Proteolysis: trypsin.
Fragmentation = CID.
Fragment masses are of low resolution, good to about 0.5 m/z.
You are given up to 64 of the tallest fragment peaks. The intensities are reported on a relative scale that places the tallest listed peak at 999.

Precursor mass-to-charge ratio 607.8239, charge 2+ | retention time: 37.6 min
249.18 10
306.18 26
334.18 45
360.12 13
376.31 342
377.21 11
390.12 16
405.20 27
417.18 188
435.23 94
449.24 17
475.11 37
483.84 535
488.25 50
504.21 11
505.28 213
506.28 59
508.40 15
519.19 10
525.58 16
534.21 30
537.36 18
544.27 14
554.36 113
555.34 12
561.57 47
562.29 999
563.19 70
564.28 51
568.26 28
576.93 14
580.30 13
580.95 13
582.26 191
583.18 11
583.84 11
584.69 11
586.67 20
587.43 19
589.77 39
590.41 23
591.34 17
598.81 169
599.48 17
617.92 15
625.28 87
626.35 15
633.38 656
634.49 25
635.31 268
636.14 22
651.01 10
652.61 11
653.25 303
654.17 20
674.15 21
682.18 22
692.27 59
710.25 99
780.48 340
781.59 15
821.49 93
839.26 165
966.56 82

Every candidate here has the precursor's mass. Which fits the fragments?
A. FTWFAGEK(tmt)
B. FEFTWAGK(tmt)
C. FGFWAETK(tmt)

A fits best. Matched b and y ion counts: 14 for A, 5 for B and 4 for C.

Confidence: confident, 99%
Peaks accounted for:
  562.29 y3
  633.38 y4
  483.84 y6^2
  376.31 y1
  780.48 y5
  653.25 b5
  635.31 b5-18
  505.28 y2
  582.26 b4
  417.18 b3-18
  598.81 parent-18^2
  839.26 b7
  554.36 a4
  710.25 b6
  435.23 b3
  821.49 b7-18
  625.28 a5
  966.56 y6
  563.19 y3 iso1
  692.27 b6-18
  506.28 y2 iso1
  488.25 y2-17
  534.21 y7^2
  634.49 y4 iso1
  636.14 b5-18 iso1
  654.17 b5 iso1
  781.59 y5 iso1
  377.21 y1 iso1
  583.18 b4 iso1